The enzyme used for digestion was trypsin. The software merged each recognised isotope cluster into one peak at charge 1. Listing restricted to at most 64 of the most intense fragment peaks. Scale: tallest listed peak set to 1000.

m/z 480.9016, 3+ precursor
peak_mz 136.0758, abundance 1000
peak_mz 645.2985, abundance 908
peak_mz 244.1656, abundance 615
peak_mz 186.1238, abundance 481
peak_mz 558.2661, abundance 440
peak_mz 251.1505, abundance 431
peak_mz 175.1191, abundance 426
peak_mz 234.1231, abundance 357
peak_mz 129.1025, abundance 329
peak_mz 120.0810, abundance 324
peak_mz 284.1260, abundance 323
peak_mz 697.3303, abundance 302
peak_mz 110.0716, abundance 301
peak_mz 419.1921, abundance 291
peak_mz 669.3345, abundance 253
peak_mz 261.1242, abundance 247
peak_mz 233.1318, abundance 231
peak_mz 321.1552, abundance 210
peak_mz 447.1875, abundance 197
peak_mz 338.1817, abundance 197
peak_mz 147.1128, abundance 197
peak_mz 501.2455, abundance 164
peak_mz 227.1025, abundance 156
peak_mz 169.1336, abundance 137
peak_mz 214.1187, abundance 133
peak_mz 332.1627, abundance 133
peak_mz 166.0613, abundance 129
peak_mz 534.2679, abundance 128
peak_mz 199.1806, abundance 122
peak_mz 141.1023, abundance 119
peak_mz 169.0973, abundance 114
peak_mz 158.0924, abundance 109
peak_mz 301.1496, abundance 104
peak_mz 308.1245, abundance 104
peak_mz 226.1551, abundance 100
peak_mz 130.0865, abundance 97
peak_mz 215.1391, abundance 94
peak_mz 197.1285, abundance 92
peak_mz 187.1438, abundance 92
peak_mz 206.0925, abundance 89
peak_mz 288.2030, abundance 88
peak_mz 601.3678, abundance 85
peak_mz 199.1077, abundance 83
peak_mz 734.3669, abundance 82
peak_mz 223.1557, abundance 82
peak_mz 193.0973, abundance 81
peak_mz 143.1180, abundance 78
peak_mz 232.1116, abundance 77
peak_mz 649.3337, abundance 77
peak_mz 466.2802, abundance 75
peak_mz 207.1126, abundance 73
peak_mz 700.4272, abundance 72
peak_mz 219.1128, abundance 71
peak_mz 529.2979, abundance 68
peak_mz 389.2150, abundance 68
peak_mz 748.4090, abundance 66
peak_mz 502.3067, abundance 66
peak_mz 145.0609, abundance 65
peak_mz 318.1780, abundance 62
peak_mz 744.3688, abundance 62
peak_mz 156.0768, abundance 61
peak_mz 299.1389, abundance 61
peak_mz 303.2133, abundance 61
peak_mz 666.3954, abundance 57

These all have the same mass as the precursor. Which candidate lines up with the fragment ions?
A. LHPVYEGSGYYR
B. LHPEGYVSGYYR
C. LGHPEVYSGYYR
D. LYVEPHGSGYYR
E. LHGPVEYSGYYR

Option B. Matched b and y ion counts: 6 for A, 9 for B, 6 for C, 5 for D and 6 for E.

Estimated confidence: 0.99
Fragment matches: Imm-H at 110.0716 | Imm-Y at 136.0758 | y(1)-17 at 158.0924 | y(1) at 175.1191 | a(2) at 223.1557 | b(2) at 251.1505 | internal PEG at 284.1260 | internal SGY at 308.1245 | y(2)-17 at 321.1552 | y(2) at 338.1817 | internal PEGY at 447.1875 | y(3) at 501.2455 | b(5) at 534.2679 | y(4) at 558.2661 | y(5) at 645.2985 | a(6) at 669.3345 | b(6) at 697.3303 | y(6) at 744.3688